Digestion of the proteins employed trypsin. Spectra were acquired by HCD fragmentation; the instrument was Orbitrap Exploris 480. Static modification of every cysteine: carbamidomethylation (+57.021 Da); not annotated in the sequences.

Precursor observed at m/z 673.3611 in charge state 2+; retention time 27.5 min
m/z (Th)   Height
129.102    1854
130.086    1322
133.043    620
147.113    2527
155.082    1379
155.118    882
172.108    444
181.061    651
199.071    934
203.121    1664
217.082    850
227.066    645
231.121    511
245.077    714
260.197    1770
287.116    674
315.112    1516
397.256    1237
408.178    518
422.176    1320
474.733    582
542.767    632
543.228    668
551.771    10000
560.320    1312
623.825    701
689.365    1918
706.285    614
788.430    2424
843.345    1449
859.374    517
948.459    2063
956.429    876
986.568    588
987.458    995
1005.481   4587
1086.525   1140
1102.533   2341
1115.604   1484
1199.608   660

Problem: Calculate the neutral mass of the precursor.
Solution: It is 1344.708 Da, since (m/z − 1.00728) × 2 gives that value.

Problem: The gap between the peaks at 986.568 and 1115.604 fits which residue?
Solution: Observed 129.036, residue mass 129.043, matched to glutamate (E).

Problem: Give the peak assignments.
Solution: {"147.113": "y1 +K", "260.197": "y2 +L", "986.568": "y8", "1115.604": "y9 +E", "623.825": "y10²⁺ +M", "987.458": "b8", "1086.525": "b9 +V", "1199.608": "b10 +L", "129.102": "y1-H2O", "130.086": "y1-NH3", "203.121": "a2"}

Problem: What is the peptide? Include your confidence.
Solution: VMEEVNREVLK, confident, 99%

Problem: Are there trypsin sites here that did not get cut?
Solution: The missed-cleavage count is 1, with no cut after R7.

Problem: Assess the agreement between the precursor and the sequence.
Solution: Using the theoretical m/z of 673.3608, one obtains an error of +0.4 ppm.